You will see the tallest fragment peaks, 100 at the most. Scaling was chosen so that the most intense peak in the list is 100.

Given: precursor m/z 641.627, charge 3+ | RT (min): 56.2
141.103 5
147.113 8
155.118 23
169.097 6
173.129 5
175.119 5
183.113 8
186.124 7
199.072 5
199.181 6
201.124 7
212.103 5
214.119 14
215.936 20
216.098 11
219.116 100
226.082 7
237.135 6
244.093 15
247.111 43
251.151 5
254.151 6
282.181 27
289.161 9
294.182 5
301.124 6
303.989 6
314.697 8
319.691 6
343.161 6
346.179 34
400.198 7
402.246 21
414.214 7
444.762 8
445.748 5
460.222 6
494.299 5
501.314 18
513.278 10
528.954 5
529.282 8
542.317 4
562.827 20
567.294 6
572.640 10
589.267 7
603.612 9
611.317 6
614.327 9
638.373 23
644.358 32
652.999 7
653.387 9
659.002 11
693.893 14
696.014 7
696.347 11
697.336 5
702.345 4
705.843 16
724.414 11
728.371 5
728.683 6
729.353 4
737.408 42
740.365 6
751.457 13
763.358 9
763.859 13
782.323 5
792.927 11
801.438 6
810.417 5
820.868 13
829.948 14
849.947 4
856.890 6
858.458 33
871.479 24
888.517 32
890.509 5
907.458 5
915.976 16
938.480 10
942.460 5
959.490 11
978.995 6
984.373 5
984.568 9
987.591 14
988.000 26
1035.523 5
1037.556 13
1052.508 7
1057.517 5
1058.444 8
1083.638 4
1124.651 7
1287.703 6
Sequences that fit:
1. GGPADDGGYAGDFDLRPSR	90%
Share of listed intensity explained: 8% | Protein's organism: Bos taurus | Order taken from the database: G7-Y9, A10-D12, F13-D14, L15-S18
Labelled peaks: {"y(1)": 175.119, "b(3)": 212.103, "y(5)++": 314.697, "y(7)++": 445.748, "y(10)++": 567.294, "y(17)+++": 603.612, "y(13)-NH3++": 697.336, "y(13)++": 705.843, "y(14)++": 763.358, "y(14)++ isotope": 763.859, "y(15)++": 820.868}

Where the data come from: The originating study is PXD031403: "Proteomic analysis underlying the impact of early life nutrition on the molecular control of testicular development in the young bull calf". The biological source of the sample is Bos taurus. Experimental condition: material: testes parenchyma. Enzyme used for proteolysis: trypsin. Instrument: Q Exactive, HCD.